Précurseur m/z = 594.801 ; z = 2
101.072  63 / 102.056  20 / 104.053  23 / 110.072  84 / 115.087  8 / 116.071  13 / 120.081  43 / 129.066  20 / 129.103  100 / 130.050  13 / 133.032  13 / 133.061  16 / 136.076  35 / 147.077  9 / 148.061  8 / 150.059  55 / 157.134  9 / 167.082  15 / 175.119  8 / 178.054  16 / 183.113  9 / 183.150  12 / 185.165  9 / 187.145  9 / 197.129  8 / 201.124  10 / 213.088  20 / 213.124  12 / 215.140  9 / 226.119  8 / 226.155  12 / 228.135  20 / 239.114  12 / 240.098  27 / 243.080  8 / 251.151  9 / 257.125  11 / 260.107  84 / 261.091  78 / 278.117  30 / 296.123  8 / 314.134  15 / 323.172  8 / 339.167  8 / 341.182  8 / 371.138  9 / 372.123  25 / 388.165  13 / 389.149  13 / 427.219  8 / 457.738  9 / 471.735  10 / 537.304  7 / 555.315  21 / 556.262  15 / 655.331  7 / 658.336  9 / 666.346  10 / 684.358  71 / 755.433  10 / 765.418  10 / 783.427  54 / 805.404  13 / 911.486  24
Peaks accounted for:
101.072: imm. Q
102.056: imm. E
104.053: imm. M
150.059: y1
226.155: b2
260.107: y2-H2O
261.091: y2-NH3
278.117: y2
296.123: internal PDT-H2O
314.134: internal PDT
323.172: b3-H2O
341.182: b3
388.165: y3-H2O
389.149: y3-NH3
427.219: internal PDTI
537.304: b5-H2O
555.315: b5
556.262: internal PDTIE
655.331: internal PDTIEV
666.346: b6-H2O
684.358: b6
755.433: a7
765.418: b7-H2O
783.427: b7
911.486: b8
Assignment: KPDTIEVQQM - 0.99
Mods: none
Theoretical neutral mass: 1187.5856 Da
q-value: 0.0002
Observed mass: 1187.587 Da
Residues the ladder does not order: K1-P2, T4-I5

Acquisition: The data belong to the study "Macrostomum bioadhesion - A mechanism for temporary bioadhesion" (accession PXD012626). The sample was prepared from Macrostomum lignano. Conditions of this sample: strain: DV1; material: tail tissue; extract: deglycosylated. enzyme=Lys-N. The mass spectrometer used was Q Exactive, with HCD as the fragmentation method.